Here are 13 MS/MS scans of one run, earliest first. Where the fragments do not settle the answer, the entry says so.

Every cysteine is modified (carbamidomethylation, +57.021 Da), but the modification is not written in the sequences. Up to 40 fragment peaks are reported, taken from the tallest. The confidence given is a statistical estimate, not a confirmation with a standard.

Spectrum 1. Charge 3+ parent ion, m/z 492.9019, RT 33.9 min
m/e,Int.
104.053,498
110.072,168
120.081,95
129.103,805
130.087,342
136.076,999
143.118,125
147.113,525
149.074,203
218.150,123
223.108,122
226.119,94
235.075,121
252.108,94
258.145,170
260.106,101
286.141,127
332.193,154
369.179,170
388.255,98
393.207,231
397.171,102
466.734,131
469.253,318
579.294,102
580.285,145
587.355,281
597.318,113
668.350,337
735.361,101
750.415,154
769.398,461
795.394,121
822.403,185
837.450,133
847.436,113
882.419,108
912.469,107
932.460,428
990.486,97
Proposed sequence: MQN(deam)GIYTAQHNAK 0.90
Molecular formula: C62H97N19O21S
Intensity explained: 65%
Bonds covered: 8 of 12
Explained peaks: {"M immonium": 104.053, "H immonium": 110.072, "y1-H2O": 129.103, "y1-NH3": 130.087, "Y immonium": 136.076, "y1": 147.113, "y2": 218.150, "int HN": 252.108, "b2": 260.106, "int N(deam)GI": 286.141, "y3": 332.193, "y8 2+": 466.734, "y4": 469.253, "y5-NH3": 580.285, "y6": 668.350, "y7": 769.398, "y8": 932.460}

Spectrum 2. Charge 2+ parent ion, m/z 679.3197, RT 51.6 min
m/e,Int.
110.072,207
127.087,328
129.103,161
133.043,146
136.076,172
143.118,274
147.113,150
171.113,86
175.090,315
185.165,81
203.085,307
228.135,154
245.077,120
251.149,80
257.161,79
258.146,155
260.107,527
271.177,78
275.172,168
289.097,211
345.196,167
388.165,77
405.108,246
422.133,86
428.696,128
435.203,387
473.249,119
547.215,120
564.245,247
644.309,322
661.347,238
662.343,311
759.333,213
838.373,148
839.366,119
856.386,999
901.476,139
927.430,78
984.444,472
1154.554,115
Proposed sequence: AMGIGAPN(deam)GNYYK as its M+1 isotope 0.45 or something else 0.55
Explained peaks: {"y1-H2O": 129.103, "Y immonium": 136.076, "int GI-CO": 143.118, "y1": 147.113, "int GI": 171.113, "a2": 175.090, "b2": 203.085, "int GIG": 228.135, "b3": 260.107, "y7 2+": 428.696, "int PN(deam)GNY": 547.215, "y5": 644.309, "y6": 759.333, "y7-NH3": 839.366, "y7": 856.386, "y8": 927.430, "y9": 984.444, "y11": 1154.554}

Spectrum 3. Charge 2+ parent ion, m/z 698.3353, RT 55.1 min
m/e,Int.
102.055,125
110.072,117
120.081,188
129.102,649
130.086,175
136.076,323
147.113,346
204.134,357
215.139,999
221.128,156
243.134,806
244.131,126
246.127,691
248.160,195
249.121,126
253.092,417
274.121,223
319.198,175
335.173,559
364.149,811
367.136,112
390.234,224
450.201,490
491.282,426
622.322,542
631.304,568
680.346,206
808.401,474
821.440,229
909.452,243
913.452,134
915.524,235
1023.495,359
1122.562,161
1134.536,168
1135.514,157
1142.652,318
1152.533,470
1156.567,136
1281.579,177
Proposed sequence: IEENTWMTAATK as its M+1 isotope 0.99
Molecular formula: C60H95N15O21S
Intensity explained: 50%
Bonds covered: 11 of 11
Explained peaks: {"E immonium": 102.055, "y1-H2O": 129.102, "y1-NH3": 130.086, "y1": 147.113, "a2": 215.139, "b2": 243.134, "int TAA": 244.131, "y2": 248.160, "y3": 319.198, "y4": 390.234, "y5": 491.282, "y6": 622.322, "y7": 808.401, "y8": 909.452, "y9": 1023.495, "y10-NH3": 1135.514, "y10": 1152.533, "y11": 1281.579}

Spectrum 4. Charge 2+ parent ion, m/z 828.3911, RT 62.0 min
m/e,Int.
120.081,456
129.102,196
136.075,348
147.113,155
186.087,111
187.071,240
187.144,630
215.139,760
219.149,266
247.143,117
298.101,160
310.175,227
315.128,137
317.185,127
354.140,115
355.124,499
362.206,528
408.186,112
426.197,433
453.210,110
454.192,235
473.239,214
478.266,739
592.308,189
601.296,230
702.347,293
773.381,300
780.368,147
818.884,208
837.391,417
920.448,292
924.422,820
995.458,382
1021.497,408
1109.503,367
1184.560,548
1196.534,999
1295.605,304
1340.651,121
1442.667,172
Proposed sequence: QGEGVYTFATGAYYK as its M+1 isotope 0.99
Molecular formula: C77H107N17O24
Intensity explained: 41%
Bonds covered: 11 of 14
Explained peaks: {"F immonium": 120.081, "y1-H2O": 129.102, "Y immonium": 136.075, "y1": 147.113, "b2": 186.087, "b3-NH3": 298.101, "y2": 310.175, "b3": 315.128, "b4-H2O": 354.140, "b4-NH3": 355.124, "b5-H2O": 453.210, "b5-NH3": 454.192, "y3": 473.239, "y5": 601.296, "y6": 702.347, "y7": 773.381, "precursor-H2O 2+": 818.884, "y8": 920.448, "y9": 1021.497, "y10": 1184.560, "y12": 1340.651}

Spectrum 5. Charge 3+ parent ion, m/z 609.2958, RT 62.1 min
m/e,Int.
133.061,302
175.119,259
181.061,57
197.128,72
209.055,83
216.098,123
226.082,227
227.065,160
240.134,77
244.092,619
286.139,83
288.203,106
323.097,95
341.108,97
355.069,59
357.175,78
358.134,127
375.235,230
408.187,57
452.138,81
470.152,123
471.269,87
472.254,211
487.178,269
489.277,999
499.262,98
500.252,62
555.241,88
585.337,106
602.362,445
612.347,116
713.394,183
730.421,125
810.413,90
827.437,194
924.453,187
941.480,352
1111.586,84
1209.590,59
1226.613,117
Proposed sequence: DQNEIDGLNN(-nh3)QINSLR 0.65 or DQNEIDGLNNQ(-nh3)INSLR 0.05 or something else 0.30
Explained peaks (top candidate): {"y1": 175.119, "a2": 216.098, "b2-H2O": 226.082, "b2-NH3": 227.065, "b2": 244.092, "int IDG": 286.139, "y2": 288.203, "b3-NH3": 341.108, "int NEI": 357.175, "b3": 358.134, "y3": 375.235, "b4-NH3": 470.152, "y4-H2O": 471.269, "y4-NH3": 472.254, "b4": 487.178, "y4": 489.277, "y5-NH3": 585.337, "y5": 602.362, "y6-NH3": 713.394, "y6": 730.421, "y7-NH3": 810.413, "y7": 827.437, "y8-NH3": 924.453, "y8": 941.480, "y10": 1111.586, "y11-NH3": 1209.590, "y11": 1226.613}

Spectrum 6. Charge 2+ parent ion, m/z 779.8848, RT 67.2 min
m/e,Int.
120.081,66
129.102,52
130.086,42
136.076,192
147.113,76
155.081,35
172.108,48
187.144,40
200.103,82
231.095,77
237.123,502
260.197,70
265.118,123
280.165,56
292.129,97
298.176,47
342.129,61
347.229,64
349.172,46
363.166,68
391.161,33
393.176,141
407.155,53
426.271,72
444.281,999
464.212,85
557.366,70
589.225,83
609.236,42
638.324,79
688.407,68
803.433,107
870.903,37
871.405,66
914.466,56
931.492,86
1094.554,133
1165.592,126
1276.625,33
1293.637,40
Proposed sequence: TYQAYQDMIPSLK as its M+1 isotope 0.99
Molecular formula: C70H108N16O22S
Intensity explained: 85%
Bonds covered: 11 of 12
Explained peaks: {"y1-H2O": 129.102, "y1-NH3": 130.086, "Y immonium": 136.076, "y1": 147.113, "int QA-CO": 172.108, "int QA": 200.103, "a2": 237.123, "y2": 260.197, "b2": 265.118, "int IPS-H2O": 280.165, "int YQ": 292.129, "int IPS": 298.176, "y3": 347.229, "int YQA": 363.166, "b3": 393.176, "int YQD": 407.155, "y4-H2O": 426.271, "y4": 444.281, "b4": 464.212, "y5": 557.366, "y11-H2O 2+": 638.324, "y6": 688.407, "y7": 803.433, "y8-NH3": 914.466, "y8": 931.492, "y9": 1094.554, "y10": 1165.592, "y11-NH3": 1276.625}

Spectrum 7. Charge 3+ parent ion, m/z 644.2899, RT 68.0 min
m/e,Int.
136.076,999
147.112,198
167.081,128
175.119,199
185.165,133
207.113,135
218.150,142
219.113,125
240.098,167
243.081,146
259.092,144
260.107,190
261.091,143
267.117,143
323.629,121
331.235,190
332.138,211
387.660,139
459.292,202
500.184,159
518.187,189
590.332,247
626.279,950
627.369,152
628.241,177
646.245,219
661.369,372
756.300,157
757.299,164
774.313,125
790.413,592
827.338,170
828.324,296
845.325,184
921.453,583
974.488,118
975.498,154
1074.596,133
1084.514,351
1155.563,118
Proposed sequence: QMEEQQAYMEAMQLAK as its M+2 isotope 0.99
Molecular formula: C80H129N21O28S3
Intensity explained: 66%
Bonds covered: 13 of 15
Explained peaks: {"Y immonium": 136.076, "y1": 147.112, "y2": 218.150, "b2-NH3": 243.081, "int EE": 259.092, "b2": 260.107, "int ME": 261.091, "y3": 331.235, "y4": 459.292, "b4-H2O": 500.184, "b4": 518.187, "y5": 590.332, "b5-H2O": 628.241, "b5": 646.245, "y6": 661.369, "b6-H2O": 756.300, "b6-H2O isotope": 757.299, "b6": 774.313, "y7": 790.413, "b7-H2O": 827.338, "b7-NH3": 828.324, "y8": 921.453, "y9": 1084.514, "y10": 1155.563}

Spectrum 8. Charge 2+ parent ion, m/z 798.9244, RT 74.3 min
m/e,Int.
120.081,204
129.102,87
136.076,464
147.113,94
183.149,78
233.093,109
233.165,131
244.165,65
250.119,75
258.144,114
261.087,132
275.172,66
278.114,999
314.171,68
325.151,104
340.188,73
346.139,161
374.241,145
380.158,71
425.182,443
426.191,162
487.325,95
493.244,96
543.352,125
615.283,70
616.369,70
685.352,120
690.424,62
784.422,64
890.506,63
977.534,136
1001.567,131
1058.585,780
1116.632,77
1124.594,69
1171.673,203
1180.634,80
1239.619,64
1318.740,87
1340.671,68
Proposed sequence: YNFIGGSLQEIVQK as its M+1 isotope 0.99
Molecular formula: C73H114N18O22
Intensity explained: 66%
Bonds covered: 9 of 13
Explained peaks: {"F immonium": 120.081, "y1-H2O": 129.102, "Y immonium": 136.076, "y1": 147.113, "a2": 250.119, "y2-NH3": 258.144, "b2-NH3": 261.087, "y2": 275.172, "b2": 278.114, "y3": 374.241, "b3": 425.182, "y4": 487.325, "y5": 616.369, "y9": 1001.567, "y10": 1058.585, "y11": 1171.673, "y12": 1318.740}

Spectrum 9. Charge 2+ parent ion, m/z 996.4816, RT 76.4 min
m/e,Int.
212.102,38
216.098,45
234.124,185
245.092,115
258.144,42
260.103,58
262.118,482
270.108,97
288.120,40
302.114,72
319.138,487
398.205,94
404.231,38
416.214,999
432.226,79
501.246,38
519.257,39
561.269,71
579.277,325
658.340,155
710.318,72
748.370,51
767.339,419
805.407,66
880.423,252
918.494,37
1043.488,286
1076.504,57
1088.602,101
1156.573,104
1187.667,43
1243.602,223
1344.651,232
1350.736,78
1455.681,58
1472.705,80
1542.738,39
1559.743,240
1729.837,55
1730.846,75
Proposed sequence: NFGLSQTSLYLGMYPGDK as its M+1 isotope 0.99
Molecular formula: C90H135N21O28S
Intensity explained: 88%
Bonds covered: 14 of 17
Explained peaks: {"int SQ": 216.098, "a2": 234.124, "b2-NH3": 245.092, "int GLS": 258.144, "b2": 262.118, "int PGD": 270.108, "b3-NH3": 302.114, "b3": 319.138, "y4-H2O": 398.205, "a4": 404.231, "y4": 416.214, "b4": 432.226, "b5-H2O": 501.246, "b5": 519.257, "y5-H2O": 561.269, "y5": 579.277, "y6": 710.318, "b7": 748.370, "y7": 767.339, "y8": 880.423, "y9": 1043.488, "y10": 1156.573, "y11": 1243.602, "y12": 1344.651, "y13-NH3": 1455.681, "y13": 1472.705, "y14": 1559.743, "b16": 1729.837, "b16 isotope": 1730.846}

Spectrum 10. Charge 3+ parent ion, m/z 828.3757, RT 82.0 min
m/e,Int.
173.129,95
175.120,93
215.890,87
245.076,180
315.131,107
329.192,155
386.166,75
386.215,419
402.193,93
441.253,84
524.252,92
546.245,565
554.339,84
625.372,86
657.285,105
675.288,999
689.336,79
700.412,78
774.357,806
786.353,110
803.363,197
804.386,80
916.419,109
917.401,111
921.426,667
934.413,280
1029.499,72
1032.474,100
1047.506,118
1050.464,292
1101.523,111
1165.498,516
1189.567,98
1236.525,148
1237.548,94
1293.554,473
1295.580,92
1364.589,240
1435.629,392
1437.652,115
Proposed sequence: WTSSVQNMIAAGADEFVECGPGR as its M+1 isotope 0.99
Molecular formula: C105H160N30O36S2
Intensity explained: 79%
Bonds covered: 15 of 22
Explained peaks: {"y1": 175.120, "int DE": 245.076, "int AGAD": 315.131, "y3": 329.192, "y4": 386.215, "y5": 546.245, "y6-H2O": 657.285, "y6": 675.288, "y7": 774.357, "b7": 803.363, "y8": 921.426, "b8": 934.413, "b9": 1047.506, "y9": 1050.464, "y10": 1165.498, "b11": 1189.567, "y11": 1236.525, "y12": 1293.554, "y13": 1364.589, "y14": 1435.629}

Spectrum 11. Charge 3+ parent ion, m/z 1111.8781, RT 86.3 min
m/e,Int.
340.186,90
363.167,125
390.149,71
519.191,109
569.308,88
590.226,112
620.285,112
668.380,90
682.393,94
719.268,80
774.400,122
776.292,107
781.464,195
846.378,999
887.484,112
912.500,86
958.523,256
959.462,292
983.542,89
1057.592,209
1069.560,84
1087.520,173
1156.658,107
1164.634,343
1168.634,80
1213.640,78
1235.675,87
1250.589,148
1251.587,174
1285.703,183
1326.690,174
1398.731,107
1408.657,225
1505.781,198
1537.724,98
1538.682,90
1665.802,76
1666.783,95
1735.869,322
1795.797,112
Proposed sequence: LPNPFLVMATQNPIEQEGTYQLPEAQMDR as its M+3 isotope 0.85 or something else 0.15
Molecular formula: C146H228N38O47S2
Intensity explained: 47%
Bonds covered: 12 of 28
Explained peaks: {"int PIE": 340.186, "b5": 569.308, "y5": 620.285, "int PNPFLV": 668.380, "b6": 682.393, "b7": 781.464, "y7": 846.378, "b8": 912.500, "y8": 959.462, "b9": 983.542, "y9": 1087.520, "y10": 1250.589, "y10 isotope": 1251.587, "b12": 1326.690, "y12": 1408.657}

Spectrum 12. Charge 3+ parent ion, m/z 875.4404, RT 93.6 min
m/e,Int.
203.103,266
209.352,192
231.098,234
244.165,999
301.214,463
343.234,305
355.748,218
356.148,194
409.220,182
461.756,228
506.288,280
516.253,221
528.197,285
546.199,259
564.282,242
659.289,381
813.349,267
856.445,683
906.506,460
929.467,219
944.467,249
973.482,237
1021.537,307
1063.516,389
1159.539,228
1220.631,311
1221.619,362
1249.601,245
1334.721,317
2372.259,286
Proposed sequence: TEEDAITALNTMLAQDGLMVYVPK as its M+1 isotope 0.85 or something else 0.15
Molecular formula: C114H187N27O39S2
Intensity explained: 51%
Bonds covered: 11 of 23
Explained peaks: {"a2": 203.103, "b2": 231.098, "y2": 244.165, "y3": 343.234, "y4": 506.288, "b5-H2O": 528.197, "b5": 546.199, "b6": 659.289, "b8-H2O": 813.349, "y8": 906.506, "b9": 944.467, "y9": 1021.537, "b11": 1159.539, "y11": 1220.631}

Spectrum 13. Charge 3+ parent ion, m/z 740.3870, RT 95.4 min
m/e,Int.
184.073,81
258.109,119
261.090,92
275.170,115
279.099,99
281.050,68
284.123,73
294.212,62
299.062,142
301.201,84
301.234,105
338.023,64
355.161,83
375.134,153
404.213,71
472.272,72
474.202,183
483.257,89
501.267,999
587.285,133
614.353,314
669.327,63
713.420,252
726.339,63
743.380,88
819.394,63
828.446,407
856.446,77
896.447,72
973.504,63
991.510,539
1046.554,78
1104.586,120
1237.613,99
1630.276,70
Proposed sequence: MENVIVGLGEALYDVLPEGAK as its M+2 isotope 0.99
Molecular formula: C99H161N23O32S
Intensity explained: 79%
Bonds covered: 13 of 20
Explained peaks: {"int GEA": 258.109, "b2": 261.090, "y3": 275.170, "int YD": 279.099, "int PEG": 284.123, "int PEGA": 355.161, "b3": 375.134, "y4": 404.213, "b4": 474.202, "y5-H2O": 483.257, "y5": 501.267, "b5": 587.285, "y6": 614.353, "b6-NH3": 669.327, "y7": 713.420, "b7": 743.380, "y8": 828.446, "b9-NH3": 896.447, "y9-H2O": 973.504, "y9": 991.510, "y10": 1104.586}

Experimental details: The specimen is from Segatella baroniae B14. Sample details: strain: B14; material: cells; medium: M2-B. The proteins had been digested by trypsin. Spectra from Q Exactive HF, fragmentation method HCD.